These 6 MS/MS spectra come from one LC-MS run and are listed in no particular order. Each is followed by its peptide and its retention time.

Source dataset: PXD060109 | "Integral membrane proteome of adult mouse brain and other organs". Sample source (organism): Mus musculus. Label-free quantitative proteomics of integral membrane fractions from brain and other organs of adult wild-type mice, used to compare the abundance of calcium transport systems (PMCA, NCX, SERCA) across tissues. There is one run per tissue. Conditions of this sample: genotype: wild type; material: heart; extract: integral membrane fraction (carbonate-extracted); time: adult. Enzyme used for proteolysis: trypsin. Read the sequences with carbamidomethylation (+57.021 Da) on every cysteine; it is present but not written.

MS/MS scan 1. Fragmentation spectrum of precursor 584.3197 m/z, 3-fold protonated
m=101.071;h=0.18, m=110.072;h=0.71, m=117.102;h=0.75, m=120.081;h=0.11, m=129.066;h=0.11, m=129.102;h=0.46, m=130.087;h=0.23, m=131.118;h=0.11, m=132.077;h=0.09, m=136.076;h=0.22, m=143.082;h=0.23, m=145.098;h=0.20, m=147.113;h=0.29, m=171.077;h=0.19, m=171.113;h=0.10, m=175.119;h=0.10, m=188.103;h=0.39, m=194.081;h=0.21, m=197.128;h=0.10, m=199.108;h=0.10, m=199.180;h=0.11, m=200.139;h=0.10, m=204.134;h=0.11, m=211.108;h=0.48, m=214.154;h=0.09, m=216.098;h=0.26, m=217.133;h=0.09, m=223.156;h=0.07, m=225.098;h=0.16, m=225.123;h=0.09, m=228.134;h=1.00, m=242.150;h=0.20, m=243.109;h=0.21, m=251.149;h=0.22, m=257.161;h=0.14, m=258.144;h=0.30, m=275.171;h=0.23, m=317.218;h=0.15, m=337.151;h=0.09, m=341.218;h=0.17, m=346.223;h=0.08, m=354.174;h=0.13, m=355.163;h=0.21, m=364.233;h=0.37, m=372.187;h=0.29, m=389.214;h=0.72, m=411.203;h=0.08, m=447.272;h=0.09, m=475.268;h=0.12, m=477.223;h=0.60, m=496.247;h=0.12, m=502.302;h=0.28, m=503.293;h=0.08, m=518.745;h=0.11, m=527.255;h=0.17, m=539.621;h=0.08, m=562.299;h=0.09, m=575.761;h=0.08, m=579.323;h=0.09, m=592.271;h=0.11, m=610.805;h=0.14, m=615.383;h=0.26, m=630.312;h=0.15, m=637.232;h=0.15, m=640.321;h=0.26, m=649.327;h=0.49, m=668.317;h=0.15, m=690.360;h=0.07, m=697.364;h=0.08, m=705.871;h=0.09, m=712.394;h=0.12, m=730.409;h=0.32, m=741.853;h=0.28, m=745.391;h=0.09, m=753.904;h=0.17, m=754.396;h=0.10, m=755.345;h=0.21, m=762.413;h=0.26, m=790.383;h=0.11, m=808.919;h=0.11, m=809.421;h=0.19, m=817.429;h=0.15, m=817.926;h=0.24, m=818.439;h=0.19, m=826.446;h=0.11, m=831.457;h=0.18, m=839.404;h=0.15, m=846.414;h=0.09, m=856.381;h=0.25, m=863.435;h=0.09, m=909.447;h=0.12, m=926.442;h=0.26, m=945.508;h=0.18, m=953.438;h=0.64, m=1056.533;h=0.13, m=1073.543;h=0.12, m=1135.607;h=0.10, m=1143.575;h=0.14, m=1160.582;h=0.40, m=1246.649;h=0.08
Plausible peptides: {"VQLLHSQNTS(+27.99)LINQK": "90%"}
Fragment matches: 228.134 b2, 389.214 y3, 110.072 imm H, 649.327 y11^2, 211.108 b2-NH3, 129.102 y1-H2O, 1160.582 y10, 188.103 internal-SQ-CO, 364.233 internal-LLH, 730.409 y6, 258.144 y2-NH3, 147.113 y1, 372.187 y3-NH3, 502.302 y4, 216.098 internal-SQ, 615.383 y5, 640.321 y11-H2O^2, 762.413 y13^2, 817.926 y14-NH3^2, 130.087 y1-NH3, 275.171 y2, 251.149 internal-LH, 243.109 internal-QN, 242.150 internal-QL, 945.508 y8, 101.071 imm Q, 831.457 y7, 341.218 b3, 753.904 y13-NH3^2, 225.098 internal-HS, 817.429 y14-H2O^2, 257.161 y2-H2O, 1056.533 y9-NH3, 712.394 y6-H2O, 826.446 y14^2, 200.139 a2, 214.154 internal-QL-CO, 705.871 y12^2, 697.364 y12-NH3^2, 223.156 internal-LH-CO
Recorded at 69.9 min

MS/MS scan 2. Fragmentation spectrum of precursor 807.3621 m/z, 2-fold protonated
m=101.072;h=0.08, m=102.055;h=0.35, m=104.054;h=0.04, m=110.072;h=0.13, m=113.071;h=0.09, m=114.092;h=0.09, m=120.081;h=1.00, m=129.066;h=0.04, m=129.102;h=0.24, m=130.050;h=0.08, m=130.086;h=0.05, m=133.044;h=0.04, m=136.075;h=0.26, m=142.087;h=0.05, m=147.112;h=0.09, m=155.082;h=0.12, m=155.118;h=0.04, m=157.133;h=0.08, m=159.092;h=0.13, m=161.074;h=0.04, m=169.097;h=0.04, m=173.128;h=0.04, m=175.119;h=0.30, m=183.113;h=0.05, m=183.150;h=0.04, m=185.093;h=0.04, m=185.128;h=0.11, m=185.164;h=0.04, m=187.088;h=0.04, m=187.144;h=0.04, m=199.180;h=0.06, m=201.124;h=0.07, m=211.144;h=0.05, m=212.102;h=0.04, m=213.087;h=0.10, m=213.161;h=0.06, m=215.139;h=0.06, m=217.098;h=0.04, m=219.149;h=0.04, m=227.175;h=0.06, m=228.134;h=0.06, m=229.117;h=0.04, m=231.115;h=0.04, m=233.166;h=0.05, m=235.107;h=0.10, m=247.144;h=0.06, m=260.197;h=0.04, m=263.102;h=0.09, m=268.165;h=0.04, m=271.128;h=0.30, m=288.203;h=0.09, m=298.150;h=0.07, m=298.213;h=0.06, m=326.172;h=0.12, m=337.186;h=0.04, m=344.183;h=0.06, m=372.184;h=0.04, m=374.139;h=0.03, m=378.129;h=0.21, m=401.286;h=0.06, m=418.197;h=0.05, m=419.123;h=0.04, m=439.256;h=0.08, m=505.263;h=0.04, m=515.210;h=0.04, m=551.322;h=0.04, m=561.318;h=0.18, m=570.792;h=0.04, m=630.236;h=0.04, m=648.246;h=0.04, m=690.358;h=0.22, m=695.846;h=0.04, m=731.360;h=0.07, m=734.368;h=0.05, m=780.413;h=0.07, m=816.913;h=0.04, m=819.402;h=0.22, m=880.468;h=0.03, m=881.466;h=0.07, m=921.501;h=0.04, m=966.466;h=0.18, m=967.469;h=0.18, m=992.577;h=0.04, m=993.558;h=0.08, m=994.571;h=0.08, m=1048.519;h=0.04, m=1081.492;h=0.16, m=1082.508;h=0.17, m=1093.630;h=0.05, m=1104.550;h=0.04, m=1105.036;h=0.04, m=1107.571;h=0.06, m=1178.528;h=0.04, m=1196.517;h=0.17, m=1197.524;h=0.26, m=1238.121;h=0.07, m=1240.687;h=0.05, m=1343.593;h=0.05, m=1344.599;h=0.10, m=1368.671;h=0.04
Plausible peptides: {"(+27.99)-IEFDDFEECLLR": "85%"}
Fragment matches: 120.081 imm F, 102.055 imm E, 271.128 b2, 175.119 y1, 690.358 y5, 819.402 y6, 378.129 internal-FDD, 967.469 y7 isotope, 561.318 y4, 966.466 y7, 1196.517 y9, 1081.492 y8, 114.092 a1, 288.203 y2, 401.286 y3, 142.087 b1, 1343.593 y10, 418.197 b3, 419.123 internal-EEC, 515.210 b4-H2O, 1178.528 y9-H2O, 648.246 b5, 133.044 imm C(cam), 630.236 b5-H2O
Recorded at 139.9 min

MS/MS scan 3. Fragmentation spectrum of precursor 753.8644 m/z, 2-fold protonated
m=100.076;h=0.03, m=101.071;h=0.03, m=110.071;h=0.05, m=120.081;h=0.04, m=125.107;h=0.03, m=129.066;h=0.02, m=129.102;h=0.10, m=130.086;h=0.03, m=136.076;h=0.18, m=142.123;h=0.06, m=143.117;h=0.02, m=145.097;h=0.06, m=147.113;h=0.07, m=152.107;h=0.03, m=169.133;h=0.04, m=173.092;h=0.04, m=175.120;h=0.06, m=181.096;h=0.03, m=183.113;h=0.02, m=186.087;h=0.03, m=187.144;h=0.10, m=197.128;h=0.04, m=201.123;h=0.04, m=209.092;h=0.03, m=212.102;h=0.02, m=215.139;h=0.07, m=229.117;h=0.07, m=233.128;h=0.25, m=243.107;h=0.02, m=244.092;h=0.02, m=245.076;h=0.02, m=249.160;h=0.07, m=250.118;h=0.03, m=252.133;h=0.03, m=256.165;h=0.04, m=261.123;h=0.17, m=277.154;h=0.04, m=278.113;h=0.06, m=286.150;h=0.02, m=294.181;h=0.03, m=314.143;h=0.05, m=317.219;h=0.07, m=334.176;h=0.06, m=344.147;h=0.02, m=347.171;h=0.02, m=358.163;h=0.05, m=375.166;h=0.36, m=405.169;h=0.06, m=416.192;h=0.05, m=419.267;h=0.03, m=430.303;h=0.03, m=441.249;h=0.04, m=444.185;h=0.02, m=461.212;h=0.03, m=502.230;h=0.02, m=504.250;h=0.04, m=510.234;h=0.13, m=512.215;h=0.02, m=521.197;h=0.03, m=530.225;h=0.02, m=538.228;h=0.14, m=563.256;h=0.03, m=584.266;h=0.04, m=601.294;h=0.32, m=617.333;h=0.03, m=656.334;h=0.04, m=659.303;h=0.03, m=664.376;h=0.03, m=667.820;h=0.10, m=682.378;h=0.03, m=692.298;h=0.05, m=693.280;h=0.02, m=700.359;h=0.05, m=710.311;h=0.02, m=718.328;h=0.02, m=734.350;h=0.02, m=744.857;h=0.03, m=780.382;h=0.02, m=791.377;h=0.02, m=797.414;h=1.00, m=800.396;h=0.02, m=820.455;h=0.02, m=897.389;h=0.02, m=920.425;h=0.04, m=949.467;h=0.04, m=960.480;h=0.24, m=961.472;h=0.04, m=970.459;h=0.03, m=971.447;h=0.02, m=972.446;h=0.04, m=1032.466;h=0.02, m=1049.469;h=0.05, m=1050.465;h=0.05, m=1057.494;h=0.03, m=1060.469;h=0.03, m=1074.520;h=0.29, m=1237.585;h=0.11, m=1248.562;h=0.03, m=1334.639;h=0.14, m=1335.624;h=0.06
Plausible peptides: {"ATPYNYPVPVRDD": "99%"}
Fragment matches: 797.414 y7, 375.166 internal-PYN, 601.294 y5, 1074.520 y9, 233.128 internal-PY-CO, 960.480 y8, 136.076 imm Y, 261.123 internal-PY, 1334.639 y11, 538.228 internal-PYNY, 1237.585 y10, 667.820 y11^2, 278.113 internal-YN, 405.169 y3, 145.097 a2, 700.359 y6, 692.298 b6-H2O, 584.266 y5-NH3, 173.092 b2, 197.128 internal-PV, 169.133 internal-PV-CO, 294.181 internal-PVP, 664.376 internal-PVPVRD, 744.857 parent-H2O^2, 1057.494 y9-NH3, 250.118 internal-YN-CO, 252.133 b3-H2O, 659.303 y11-NH3^2, 530.225 b5-NH3, 734.350 internal-PYNYPV, 780.382 y7-NH3, 693.280 b6-NH3, 710.311 b6
Recorded at 76.0 min

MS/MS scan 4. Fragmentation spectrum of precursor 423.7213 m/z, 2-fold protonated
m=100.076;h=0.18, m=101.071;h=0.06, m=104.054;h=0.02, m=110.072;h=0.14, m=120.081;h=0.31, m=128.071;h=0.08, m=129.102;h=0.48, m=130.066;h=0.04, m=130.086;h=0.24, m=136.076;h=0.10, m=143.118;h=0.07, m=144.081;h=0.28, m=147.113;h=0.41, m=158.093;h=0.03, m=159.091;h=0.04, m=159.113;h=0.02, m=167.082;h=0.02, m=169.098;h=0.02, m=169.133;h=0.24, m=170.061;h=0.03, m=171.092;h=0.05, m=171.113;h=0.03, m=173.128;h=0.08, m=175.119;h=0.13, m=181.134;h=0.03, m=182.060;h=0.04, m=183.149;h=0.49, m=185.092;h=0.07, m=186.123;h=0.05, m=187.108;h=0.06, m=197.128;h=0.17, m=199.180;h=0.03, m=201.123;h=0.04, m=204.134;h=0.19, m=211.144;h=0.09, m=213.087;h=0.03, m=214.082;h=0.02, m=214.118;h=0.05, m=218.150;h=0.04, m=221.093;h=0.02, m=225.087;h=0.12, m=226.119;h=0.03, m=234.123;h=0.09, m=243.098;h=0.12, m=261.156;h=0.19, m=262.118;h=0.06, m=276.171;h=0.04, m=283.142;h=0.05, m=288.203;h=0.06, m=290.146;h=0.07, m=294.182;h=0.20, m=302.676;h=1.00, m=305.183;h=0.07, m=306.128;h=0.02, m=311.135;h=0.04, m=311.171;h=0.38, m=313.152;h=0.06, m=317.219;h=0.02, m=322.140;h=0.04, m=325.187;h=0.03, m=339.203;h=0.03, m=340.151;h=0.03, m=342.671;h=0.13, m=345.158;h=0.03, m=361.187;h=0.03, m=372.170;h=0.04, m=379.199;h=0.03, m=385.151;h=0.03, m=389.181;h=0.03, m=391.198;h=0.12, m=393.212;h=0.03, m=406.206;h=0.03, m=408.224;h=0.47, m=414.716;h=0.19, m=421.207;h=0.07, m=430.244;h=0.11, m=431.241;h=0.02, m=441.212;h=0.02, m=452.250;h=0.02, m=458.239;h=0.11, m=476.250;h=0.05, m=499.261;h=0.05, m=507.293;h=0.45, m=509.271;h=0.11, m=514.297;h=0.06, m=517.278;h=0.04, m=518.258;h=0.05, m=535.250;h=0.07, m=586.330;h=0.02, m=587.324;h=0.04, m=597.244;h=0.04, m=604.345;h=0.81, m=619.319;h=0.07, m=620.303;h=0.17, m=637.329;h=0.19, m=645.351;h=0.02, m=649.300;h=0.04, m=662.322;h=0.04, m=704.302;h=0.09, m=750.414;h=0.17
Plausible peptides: {"(+27.99)-VDPVNFK": "85%"}
Fragment matches: 302.676 y5^2, 604.345 y5, 129.102 y1-H2O, 408.224 y3, 507.293 y4, 147.113 y1, 311.171 internal-PVN, 120.081 imm F, 169.133 internal-PV-CO, 130.086 y1-NH3, 294.182 y2, 414.716 parent-H2O^2, 100.076 a1, 197.128 internal-PV, 391.198 y3-NH3, 225.087 b2-H2O, 243.098 b2, 458.239 internal-PVNF, 234.123 internal-NF-CO, 128.071 b1, 185.092 internal-DP-CO, 535.250 b5-H2O, 421.207 b4-H2O, 262.118 internal-NF, 214.118 internal-VN, 186.123 internal-VN-CO, 587.324 y5-NH3, 322.140 b3-H2O, 276.171 y2-H2O, 213.087 internal-DP, 361.187 internal-VNF, 340.151 b3
Recorded at 85.3 min

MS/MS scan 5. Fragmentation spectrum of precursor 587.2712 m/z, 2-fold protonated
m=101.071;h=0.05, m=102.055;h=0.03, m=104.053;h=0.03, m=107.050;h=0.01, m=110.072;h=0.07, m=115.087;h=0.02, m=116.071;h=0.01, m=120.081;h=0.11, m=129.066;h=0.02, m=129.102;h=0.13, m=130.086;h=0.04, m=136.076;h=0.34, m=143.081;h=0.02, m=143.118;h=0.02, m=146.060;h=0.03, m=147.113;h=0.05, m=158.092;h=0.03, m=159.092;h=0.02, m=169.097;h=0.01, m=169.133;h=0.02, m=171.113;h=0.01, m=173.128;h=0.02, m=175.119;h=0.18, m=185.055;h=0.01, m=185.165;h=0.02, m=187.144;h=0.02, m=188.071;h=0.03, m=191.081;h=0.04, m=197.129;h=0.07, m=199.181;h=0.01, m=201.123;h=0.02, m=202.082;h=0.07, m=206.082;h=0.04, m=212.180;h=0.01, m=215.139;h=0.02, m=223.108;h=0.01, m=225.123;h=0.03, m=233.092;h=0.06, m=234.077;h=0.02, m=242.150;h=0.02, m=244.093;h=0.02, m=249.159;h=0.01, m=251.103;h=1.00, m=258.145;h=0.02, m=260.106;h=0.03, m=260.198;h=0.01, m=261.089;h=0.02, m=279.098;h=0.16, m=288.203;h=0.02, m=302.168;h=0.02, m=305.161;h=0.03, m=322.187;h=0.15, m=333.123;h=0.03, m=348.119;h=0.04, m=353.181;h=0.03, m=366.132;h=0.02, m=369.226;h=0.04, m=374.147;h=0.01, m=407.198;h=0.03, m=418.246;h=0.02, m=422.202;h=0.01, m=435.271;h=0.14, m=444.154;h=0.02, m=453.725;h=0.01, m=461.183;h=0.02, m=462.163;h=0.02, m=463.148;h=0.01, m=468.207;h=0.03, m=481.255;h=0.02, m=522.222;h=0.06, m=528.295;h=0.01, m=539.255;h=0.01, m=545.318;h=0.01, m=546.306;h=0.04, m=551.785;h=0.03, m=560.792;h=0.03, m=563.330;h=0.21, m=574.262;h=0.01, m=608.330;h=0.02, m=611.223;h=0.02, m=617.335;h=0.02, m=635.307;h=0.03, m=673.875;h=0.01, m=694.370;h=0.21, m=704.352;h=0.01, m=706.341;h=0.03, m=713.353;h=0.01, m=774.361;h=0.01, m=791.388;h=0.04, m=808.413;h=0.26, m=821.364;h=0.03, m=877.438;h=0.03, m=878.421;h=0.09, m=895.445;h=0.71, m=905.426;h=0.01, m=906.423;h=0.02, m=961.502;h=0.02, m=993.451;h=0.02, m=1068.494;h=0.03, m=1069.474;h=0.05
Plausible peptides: {"DYSNMQLFR": "99%"}
Fragment matches: 251.103 a2, 895.445 y7, 136.076 imm Y, 808.413 y6, 563.330 y4, 694.370 y5, 175.119 y1, 279.098 b2, 322.187 y2, 435.271 y3, 120.081 imm F, 878.421 y7-NH3, 202.082 internal-SN, 101.071 imm Q, 546.306 y4-NH3, 348.119 b3-H2O, 791.388 y6-NH3, 104.053 imm M, 305.161 y2-NH3, 260.106 internal-MQ, 158.092 y1-NH3, 333.123 internal-SNM, 877.438 y7-H2O, 366.132 b3, 461.183 internal-SNMQ, 242.150 internal-QL, 261.089 b2-H2O, 418.246 y3-NH3, 462.163 b4-H2O, 545.318 y4-H2O, 374.147 internal-NMQ, 463.148 b4-NH3
Recorded at 96.0 min

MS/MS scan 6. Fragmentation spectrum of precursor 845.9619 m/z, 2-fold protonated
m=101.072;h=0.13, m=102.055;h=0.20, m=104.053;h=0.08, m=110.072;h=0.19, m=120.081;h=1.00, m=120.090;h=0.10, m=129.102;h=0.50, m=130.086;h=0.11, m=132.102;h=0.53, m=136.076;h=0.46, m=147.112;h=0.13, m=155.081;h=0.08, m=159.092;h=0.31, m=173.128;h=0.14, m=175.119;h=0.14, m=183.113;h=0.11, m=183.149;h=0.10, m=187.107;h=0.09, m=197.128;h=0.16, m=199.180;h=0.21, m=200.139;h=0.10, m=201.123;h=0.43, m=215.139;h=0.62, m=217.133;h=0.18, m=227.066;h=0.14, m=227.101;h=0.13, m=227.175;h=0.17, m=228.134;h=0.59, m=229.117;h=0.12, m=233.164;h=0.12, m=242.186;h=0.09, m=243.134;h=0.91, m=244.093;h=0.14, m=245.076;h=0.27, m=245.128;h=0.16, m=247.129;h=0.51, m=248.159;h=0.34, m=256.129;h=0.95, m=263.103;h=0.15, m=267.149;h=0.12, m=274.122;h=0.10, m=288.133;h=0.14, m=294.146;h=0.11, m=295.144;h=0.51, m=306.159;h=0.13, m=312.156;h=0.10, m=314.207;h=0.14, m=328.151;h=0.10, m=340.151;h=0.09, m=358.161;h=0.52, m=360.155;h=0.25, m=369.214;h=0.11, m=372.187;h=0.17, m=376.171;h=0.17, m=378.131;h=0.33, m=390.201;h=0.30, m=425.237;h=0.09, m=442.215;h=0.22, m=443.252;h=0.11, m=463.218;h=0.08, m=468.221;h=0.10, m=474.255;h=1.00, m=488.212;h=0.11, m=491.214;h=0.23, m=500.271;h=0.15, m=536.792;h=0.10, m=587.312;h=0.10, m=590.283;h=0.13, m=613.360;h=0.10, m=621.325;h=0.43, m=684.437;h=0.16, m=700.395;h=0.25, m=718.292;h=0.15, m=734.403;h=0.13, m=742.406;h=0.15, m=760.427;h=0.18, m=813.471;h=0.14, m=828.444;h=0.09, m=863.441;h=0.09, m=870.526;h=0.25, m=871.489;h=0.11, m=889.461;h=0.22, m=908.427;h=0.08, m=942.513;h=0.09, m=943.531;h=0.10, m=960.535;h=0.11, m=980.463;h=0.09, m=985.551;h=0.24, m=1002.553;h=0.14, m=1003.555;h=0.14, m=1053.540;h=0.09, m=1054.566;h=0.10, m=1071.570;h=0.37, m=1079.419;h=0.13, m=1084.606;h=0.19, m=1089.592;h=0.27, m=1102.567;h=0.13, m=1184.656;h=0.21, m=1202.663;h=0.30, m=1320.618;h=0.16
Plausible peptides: {"ELFLKEEISLLEDL": "99%"}
Fragment matches: 120.081 imm F, 243.134 b2, 215.139 a2, 132.102 y1, 358.161 y3-H2O, 247.129 y2, 1071.570 b9-H2O, 390.201 b3, 1202.663 b10, 1089.592 b9, 889.461 b7, 1184.656 b10-H2O, 102.055 a1, 760.427 b6, 372.187 b3-H2O, 376.171 y3, 742.406 b6-H2O, 500.271 internal-LKEE, 1003.555 b8 isotope, 314.207 internal-ISL, 1002.553 b8, 229.117 y2-H2O, 443.252 internal-EISL
Recorded at 142.9 min